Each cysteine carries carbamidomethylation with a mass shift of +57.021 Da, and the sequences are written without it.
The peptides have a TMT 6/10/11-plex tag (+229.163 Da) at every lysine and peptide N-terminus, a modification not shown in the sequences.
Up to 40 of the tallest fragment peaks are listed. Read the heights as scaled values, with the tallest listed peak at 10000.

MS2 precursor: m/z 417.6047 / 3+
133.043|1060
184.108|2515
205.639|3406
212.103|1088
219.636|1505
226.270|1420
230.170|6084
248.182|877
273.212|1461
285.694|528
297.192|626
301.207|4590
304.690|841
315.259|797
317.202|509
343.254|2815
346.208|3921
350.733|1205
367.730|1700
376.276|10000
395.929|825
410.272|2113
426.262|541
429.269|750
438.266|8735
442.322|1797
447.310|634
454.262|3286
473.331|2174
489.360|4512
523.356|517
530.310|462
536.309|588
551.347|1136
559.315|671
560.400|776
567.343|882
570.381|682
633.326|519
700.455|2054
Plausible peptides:
1) AHLGT(-18.01)ALK (90%)
Modifications: dehydration on T5
Calculated monoisotopic mass: 1249.7912 Da
Share of listed intensity explained: 63%
Cleavages seen: 7 of 7
Protein: Small ribosomal subunit protein uS12 (RPS23, P62266)
Position in protein: 30-37
Species: Homo sapiens
Observed mass: 1249.792 Da
Order not fixed by the main ion series: none
Explained peaks: y1 376.28 | y2 489.36 | y3 560.40 | y5 700.46 | y5 2+ 350.73 | b1 301.21 | b2 438.27 | b2 2+ 219.64 | b3 551.35 | b4 2+ 304.69 | b5 2+ 346.21 | a1 273.21 | a2 410.27 | a3 523.36 | internal GT(-18.01)A 212.10 | cleaved tag 230.17

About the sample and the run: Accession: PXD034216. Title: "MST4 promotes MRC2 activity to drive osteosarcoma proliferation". Sample source (organism): Homo sapiens. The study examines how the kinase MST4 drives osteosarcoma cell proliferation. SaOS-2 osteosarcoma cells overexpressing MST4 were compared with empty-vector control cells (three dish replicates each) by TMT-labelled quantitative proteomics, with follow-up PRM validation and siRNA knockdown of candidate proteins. Recorded for this sample: strain: SaOS-2; material: osteosarcoma cells; tmt mix: MST4 overexpression and empty vector control, three replicates each. The digesting enzyme was trypsin. These are HCD spectra acquired on Orbitrap Fusion.